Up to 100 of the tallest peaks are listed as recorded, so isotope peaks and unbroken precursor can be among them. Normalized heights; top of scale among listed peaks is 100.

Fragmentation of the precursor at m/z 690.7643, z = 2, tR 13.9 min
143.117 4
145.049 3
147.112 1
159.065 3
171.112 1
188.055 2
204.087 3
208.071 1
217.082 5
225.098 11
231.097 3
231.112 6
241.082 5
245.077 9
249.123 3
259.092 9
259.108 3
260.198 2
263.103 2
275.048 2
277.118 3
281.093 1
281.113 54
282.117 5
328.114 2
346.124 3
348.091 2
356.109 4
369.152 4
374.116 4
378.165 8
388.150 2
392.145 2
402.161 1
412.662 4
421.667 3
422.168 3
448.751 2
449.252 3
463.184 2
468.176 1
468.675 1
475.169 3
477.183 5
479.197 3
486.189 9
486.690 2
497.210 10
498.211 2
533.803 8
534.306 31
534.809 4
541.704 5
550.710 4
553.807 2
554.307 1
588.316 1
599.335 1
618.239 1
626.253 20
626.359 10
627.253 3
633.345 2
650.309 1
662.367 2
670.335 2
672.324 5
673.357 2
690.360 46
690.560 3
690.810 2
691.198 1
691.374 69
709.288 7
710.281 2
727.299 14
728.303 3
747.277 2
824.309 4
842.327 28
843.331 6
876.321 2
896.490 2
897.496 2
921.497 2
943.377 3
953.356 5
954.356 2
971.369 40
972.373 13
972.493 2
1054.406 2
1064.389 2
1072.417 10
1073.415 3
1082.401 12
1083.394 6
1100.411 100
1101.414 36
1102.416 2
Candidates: {"SHGSQETDEEFD": "99%"}
Mods: none | Calculated mass: 1379.5113 Da | Bond coverage: 8 of 11 | From protein: Cytochrome c oxidase subunit 5A, mitochondrial (COX5A, P20674) | Location: 42-53 | Taxon: Homo sapiens | Measured neutral mass: 1379.514 Da | Order not shown by the fragments: S1-H2, G3-S4, F11-D12
Ions assigned: 281.113 -> y2, 225.098 -> b2, 369.152 -> b4, 497.210 -> b5, 626.253 -> b6, 727.299 -> b7, 842.327 -> b8, 421.667 -> b8²⁺, 971.369 -> b9, 486.189 -> b9²⁺, 1100.411 -> b10, 550.710 -> b10²⁺, 263.103 -> y2-H2O, 392.145 -> y3-H2O, 479.197 -> b5-H2O, 709.288 -> b7-H2O, 710.281 -> b7-NH3, 824.309 -> b8-H2O, 412.662 -> b8-H2O²⁺, 953.356 -> b9-H2O, 477.183 -> b9-H2O²⁺, 1082.401 -> b10-H2O, 541.704 -> b10-H2O²⁺, 943.377 -> a9, 1072.417 -> a10, 217.082 -> internal TD, 231.097 -> internal ET, 241.082 -> internal EE-H2O, 245.077 -> internal DE, 249.123 -> internal EF-CO, 259.092 -> internal EE, 259.108 -> internal EF-H2O, 277.118 -> internal EF, 282.117 -> internal HGS, 328.114 -> internal ETD-H2O, 346.124 -> internal ETD, 402.161 -> internal GSQE, 475.169 -> internal ETDE, 422.168 -> b8²⁺ 13C, 486.690 -> b9²⁺ 13C, 498.211 -> b5 13C, 627.253 -> b6 13C, 728.303 -> b7 13C, 843.331 -> b8 13C, 954.356 -> b9-H2O 13C, 972.373 -> b9 13C, 1073.415 -> a10 13C, 1101.414 -> b10 13C, 1102.416 -> b10 13C2

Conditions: The sample analysed here came from Homo sapiens. The sample: strain: LP-1; material: cell line MHC class I immunopeptides; extract: 50% acetonitrile C18 elution. Protease digestion: not performed. The measurements used Q Exactive as the mass spectrometer and HCD for fragmentation.